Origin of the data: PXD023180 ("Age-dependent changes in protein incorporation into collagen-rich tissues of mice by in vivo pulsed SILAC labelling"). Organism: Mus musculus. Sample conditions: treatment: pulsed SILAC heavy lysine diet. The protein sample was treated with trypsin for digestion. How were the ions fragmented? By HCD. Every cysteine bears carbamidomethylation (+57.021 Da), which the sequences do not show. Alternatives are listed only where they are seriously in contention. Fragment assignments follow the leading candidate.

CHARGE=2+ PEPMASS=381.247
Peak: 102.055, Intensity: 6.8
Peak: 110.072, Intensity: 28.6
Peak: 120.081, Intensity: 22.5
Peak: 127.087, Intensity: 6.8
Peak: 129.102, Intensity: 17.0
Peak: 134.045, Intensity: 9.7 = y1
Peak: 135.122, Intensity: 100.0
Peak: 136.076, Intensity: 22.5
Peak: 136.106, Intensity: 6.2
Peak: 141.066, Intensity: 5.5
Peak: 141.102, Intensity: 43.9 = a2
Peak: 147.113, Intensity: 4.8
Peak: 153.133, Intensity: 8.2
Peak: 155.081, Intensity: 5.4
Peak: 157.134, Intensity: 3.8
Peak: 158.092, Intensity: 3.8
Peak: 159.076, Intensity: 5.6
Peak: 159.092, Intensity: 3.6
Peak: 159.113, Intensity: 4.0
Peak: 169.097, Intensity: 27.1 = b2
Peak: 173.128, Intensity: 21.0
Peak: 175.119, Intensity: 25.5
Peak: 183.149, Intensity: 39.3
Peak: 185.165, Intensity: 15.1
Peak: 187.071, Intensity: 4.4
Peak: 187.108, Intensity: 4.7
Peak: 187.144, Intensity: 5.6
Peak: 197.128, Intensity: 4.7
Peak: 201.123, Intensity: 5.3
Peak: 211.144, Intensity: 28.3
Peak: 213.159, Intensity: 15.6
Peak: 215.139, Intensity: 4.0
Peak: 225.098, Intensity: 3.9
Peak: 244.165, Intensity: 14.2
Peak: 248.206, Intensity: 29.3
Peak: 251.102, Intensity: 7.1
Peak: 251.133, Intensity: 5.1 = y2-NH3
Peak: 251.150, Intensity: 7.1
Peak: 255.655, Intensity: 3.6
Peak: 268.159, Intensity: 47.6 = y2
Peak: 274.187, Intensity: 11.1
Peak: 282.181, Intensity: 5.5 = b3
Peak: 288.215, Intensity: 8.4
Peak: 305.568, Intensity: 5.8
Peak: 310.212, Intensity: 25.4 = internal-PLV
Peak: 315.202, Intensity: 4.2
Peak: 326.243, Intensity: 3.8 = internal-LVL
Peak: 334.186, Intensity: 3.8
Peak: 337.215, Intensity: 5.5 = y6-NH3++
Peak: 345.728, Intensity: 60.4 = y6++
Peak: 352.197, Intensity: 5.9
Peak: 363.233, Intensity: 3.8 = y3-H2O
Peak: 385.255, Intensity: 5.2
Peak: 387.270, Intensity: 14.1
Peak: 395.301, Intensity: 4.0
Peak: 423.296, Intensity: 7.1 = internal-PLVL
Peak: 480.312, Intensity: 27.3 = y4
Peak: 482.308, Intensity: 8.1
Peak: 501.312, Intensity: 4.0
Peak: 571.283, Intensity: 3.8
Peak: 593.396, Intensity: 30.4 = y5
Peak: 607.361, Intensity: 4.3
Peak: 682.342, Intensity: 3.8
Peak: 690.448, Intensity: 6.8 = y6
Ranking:
* APLVLK[Label:13C(6)]D [0.98]
Intensity explained: 35% | Cleavages seen: 5 of 6 | Neutral mass: 760.479 Da | Residues whose order the peaks leave open: V4-L5